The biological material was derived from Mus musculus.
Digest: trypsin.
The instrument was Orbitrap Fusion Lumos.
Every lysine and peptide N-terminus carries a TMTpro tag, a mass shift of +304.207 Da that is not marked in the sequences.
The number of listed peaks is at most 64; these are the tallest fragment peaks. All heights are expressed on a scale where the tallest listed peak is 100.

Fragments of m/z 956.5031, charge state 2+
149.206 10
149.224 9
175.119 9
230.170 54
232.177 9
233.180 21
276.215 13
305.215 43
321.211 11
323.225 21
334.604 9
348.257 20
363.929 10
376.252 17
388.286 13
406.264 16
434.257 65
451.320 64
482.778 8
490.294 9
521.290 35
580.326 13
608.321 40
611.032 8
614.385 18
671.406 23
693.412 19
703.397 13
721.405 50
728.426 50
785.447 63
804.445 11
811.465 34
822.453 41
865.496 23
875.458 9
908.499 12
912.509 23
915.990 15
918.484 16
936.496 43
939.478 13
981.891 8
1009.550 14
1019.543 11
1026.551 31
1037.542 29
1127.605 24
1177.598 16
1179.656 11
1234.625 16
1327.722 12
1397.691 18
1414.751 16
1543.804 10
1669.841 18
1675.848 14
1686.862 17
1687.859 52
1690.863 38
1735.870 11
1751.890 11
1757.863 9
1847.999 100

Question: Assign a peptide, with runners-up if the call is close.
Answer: {"ESSLTNTM(+15.99)GGYK": "99%"}

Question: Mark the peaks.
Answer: whole tag 305.22, a1 406.26, b1 434.26, y1 451.32, b2 521.29, a3 580.33, b3 608.32, y2 614.39, y3 671.41, a4 693.41, b4-H2O 703.40, b4 721.41, y4 728.43, b5-H2O 804.45, y5-CH4SO 811.47, b5 822.45, y5 875.46, a6 908.50, y6-CH4SO 912.51, b6-H2O 918.48, b6 936.50, a7 1009.55, y7-CH4SO 1026.55, b7 1037.54, y8-CH4SO 1127.61, b9-CH4SO 1177.60, b10-CH4SO 1234.63, y10-CH4SO 1327.72, b11-CH4SO 1397.69, y11-CH4SO 1414.75

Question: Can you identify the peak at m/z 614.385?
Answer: The ion y2 gives the peak at m/z 614.385; it corresponds to the last 2 residues (YK), charge 1+.

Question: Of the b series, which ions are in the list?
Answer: b1, b2, b3, b4, b5, b6 and b7.

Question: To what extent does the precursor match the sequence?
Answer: The m/z should be 956.5025 in theory, so the error is +0.6 ppm.